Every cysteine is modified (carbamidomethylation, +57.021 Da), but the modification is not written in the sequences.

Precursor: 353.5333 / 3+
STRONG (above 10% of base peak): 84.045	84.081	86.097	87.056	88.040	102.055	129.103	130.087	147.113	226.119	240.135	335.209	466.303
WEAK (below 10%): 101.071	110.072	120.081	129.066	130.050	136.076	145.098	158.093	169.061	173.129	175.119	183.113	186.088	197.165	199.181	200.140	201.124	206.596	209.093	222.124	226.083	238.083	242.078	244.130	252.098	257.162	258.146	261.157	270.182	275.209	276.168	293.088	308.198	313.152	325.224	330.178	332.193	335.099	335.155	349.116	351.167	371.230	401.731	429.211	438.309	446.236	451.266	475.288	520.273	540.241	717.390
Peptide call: no confident match
Observed mass: 1057.578 Da

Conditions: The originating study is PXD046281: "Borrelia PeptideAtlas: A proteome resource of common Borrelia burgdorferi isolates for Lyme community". The sample was sourced from Borreliella burgdorferi. The sample: run type: fraction series; strain: B31-5A4; extract: total proteome, high pH reversed-phase fractionation; fraction: fraction 1.